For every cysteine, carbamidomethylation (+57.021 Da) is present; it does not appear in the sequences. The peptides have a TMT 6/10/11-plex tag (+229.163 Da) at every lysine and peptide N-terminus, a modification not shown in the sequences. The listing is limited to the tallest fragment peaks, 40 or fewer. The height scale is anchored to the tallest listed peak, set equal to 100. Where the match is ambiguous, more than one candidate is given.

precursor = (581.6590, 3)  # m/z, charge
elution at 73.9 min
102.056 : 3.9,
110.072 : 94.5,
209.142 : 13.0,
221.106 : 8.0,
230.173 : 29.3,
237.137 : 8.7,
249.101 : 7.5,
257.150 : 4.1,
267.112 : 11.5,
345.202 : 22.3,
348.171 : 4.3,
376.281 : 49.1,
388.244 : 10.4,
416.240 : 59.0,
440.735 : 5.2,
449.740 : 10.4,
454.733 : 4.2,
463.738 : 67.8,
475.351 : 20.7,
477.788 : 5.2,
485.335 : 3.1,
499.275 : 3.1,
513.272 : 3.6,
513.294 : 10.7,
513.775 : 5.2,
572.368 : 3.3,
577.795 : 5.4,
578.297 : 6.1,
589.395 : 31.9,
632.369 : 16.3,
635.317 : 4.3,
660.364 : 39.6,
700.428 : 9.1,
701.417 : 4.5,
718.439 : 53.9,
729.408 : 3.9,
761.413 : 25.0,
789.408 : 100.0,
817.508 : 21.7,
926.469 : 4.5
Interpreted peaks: 376.281 = y(1) | 475.351 = y(2) | 589.395 = y(3) | 718.439 = y(4) | 817.508 = y(5) | 477.788 = y(6)++ | 345.202 = b(1) | 416.240 = b(2) | 513.294 = b(3) | 660.364 = b(4) | 789.408 = b(5) | 926.469 = b(6) | 463.738 = b(6)++ | 513.272 = b(7)++ | 577.795 = b(8)++ | 572.368 = y(3)-NH3 | 700.428 = y(4)-H2O | 701.417 = y(4)-NH3 | 454.733 = b(6)-H2O++ | 388.244 = a(2) | 632.369 = a(4) | 761.413 = a(5) | 209.142 = internal-HV-CO | 237.137 = internal-HV | 249.101 = internal-EH-H2O | 267.112 = internal-EH | 102.056 = imm(E) | 110.072 = imm(H) | 230.173 = intact tag | 578.297 = b(8)++ 13C
Best hit: DAPFEHVENVK
Confidence: 0.99
Mods: only the fixed ones
Chemical formula: C73[13C]8H125N17[15N]2O23
Theoretical neutral mass: 1741.9405 Da
Share of listed intensity explained: 94%
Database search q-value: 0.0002
From protein: Penicillin-binding protein 1A (Dhaf_0235, B8G0N4)
Protein positions: 266-276
Precursor neutral mass: 1741.955 Da
Residues whose order the peaks leave open: none

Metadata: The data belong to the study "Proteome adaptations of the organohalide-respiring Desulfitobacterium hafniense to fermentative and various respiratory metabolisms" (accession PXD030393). Biological source: Desulfitobacterium hafniense DCB-2. Cell pellets sonicated, SDS-solubilised, FASP digestion with Lys-C/trypsin, TMT10plex labelling, pooled, OFF-Gel fractionation into 12 fractions; nano RP C18 LC on Orbitrap Fusion Lumos, top-speed DDA with HCD. Sample conditions: strain: DCB-2; material: cells; extract: OFF-Gel peptide fraction; fraction: 02. Proteins were proteolysed with trypsin. Fragmentation was carried out by HCD, with Orbitrap Fusion Lumos as the instrument.